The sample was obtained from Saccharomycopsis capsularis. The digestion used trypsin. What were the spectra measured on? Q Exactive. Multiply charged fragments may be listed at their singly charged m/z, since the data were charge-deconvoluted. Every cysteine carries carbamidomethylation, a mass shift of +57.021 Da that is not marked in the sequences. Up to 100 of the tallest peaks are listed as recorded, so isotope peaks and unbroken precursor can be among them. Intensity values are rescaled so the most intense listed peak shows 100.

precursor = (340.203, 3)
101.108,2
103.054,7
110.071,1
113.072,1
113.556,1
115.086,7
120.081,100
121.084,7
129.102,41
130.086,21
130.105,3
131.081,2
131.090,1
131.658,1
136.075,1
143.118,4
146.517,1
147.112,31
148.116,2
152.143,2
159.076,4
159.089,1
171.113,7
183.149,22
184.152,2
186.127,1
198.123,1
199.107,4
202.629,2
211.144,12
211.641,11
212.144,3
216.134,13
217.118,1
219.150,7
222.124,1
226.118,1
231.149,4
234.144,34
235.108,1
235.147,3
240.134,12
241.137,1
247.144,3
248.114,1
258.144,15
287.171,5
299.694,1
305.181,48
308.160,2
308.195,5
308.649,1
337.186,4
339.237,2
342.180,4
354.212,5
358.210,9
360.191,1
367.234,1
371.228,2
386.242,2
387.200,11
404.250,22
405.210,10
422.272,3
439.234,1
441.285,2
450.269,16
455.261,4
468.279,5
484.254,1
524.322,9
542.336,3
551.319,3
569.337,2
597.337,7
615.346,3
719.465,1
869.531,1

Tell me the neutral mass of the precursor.
A neutral mass of 1017.587 Da follows from (m/z − 1.00728) × 3.

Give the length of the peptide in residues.
9 residues long.

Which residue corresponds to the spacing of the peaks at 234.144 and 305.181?
The difference is 71.037, which corresponds to alanine (A), residue mass 71.037.

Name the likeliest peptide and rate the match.
1. EKPIFVASK: secure, 99%

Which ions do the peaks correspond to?
  147.11 y1
  234.14 y2
  305.18 y3
  404.25 y4
  202.63 y4^2+
  551.32 y5
  258.14 b2
  468.28 b4
  615.35 b5
  129.10 y1-H2O
  130.09 y1-NH3
  216.13 y2-H2O
  217.12 y2-NH3
  287.17 y3-H2O
  386.24 y4-H2O
  240.13 b2-H2O
  337.19 b3-H2O
  450.27 b4-H2O
  597.34 b5-H2O
  131.08 internal AS-CO
  143.12 internal VA-CO
  159.08 internal AS
  171.11 internal VA
  183.15 internal PI-CO
  211.14 internal PI
  219.15 internal FV-CO
  247.14 internal FV
  339.24 internal KPI
  358.21 internal PIF
  405.21 internal FVAS
  101.11 imm. K
  120.08 imm. F
  121.08 imm. F isotope
  130.11 y1-H2O isotope
  131.09 y1-NH3 isotope
  148.12 y1 isotope
  184.15 internal PI-CO isotope
  212.14 internal PI isotope
  235.15 y2 isotope
  241.14 b2-H2O isotope

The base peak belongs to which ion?
The ion imm. F accounts for m/z 120.081: the immonium ion of phenylalanine.

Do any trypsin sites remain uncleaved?
Zero missed sites.

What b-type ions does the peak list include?
b2, b4 and b5.